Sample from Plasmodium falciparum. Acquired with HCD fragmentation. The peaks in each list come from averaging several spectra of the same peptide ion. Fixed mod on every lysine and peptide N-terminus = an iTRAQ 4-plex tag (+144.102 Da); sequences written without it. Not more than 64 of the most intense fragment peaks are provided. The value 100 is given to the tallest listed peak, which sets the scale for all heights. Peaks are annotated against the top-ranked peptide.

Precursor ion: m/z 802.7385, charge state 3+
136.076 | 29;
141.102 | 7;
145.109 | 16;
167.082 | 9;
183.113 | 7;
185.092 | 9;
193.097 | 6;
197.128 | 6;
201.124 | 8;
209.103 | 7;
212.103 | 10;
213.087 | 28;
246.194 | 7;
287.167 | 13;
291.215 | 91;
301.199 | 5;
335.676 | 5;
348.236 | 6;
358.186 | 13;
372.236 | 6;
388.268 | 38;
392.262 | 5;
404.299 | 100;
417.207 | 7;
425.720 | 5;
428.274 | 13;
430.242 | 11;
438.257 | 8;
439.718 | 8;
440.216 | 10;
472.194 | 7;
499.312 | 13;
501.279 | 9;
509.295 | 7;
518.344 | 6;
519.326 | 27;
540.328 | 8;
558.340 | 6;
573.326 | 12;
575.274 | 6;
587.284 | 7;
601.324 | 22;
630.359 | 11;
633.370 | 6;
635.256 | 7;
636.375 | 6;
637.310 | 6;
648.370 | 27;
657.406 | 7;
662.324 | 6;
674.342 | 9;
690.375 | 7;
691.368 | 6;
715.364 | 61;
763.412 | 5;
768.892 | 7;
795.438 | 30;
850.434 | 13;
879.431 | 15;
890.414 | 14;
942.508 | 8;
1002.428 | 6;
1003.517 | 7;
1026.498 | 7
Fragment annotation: 291.22 y_1 | 404.30 y_2 | 519.33 y_3 | 648.37 y_4 | 795.44 y_5 | 942.51 y_6 | 438.26 b_3 | 601.32 b_4 | 715.36 b_5 | 358.19 b_5^2+ | 439.72 b_6^2+ | 630.36 y_4-18 | 573.33 a_4 | 185.09 internal-PD-28 | 213.09 internal-PD | 440.22 internal-PDIN | 472.19 internal-HGYN | 587.28 internal-PDINF | 136.08 Y immonium | 145.11 cleaved tag
Peptide call: VHGYNYFPDINFFEDIK (99%)
Modified residues: only the fixed ones | Molecular formula: C110[13C]6H160N24[15N]2O30 | Monoisotopic mass: 2405.1936 Da